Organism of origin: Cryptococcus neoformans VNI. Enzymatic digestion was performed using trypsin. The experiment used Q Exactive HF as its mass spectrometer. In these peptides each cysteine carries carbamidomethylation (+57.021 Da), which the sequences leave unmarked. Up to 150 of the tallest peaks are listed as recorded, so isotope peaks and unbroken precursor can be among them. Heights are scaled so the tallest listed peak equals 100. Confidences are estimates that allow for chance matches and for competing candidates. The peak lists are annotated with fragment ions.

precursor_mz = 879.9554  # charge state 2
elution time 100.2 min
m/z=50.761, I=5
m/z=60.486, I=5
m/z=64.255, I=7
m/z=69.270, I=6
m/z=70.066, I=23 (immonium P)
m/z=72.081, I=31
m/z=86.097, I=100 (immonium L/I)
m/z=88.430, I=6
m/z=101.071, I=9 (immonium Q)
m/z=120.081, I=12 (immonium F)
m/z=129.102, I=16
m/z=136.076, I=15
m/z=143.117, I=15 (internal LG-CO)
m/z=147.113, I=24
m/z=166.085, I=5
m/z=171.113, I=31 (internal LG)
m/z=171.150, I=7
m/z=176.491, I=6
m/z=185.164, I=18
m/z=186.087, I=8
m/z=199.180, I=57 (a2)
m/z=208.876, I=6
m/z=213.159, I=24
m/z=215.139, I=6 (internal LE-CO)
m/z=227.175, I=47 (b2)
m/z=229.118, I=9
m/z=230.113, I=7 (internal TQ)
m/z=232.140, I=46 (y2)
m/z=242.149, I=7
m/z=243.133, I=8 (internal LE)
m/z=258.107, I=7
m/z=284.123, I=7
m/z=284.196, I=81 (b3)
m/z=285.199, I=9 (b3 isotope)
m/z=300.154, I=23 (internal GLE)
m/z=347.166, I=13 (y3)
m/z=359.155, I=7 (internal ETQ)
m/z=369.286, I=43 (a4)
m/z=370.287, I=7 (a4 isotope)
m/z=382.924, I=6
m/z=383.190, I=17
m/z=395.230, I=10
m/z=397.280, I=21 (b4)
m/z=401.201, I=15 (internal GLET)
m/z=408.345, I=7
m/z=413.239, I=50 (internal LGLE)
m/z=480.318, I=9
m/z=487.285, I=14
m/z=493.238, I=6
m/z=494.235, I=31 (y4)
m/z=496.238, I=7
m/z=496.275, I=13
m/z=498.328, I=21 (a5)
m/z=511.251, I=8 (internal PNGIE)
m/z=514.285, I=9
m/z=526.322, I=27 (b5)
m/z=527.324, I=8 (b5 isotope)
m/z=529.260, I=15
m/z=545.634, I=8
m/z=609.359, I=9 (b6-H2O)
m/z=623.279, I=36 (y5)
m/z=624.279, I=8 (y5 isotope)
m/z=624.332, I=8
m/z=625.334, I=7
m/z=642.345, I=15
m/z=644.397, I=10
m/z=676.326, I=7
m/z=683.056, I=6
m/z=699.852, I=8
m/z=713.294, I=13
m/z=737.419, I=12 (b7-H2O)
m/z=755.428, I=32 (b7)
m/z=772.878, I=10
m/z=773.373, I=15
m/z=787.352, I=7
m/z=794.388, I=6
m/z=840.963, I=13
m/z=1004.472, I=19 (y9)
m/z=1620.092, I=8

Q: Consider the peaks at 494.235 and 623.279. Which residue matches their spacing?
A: The peaks are 129.044 apart, matching glutamate (E) with residue mass 129.043.

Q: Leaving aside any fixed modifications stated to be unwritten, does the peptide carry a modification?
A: None.

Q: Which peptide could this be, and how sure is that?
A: ILGLETQPNGIEFDGR
Estimated confidence: 99%

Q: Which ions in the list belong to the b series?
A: b2, b3, b4, b5 and b7.

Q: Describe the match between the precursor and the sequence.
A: The computed m/z is 879.9547; the error is therefore +0.8 ppm.

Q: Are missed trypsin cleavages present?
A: None were missed.

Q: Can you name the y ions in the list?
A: y2, y3, y4, y5 and y9.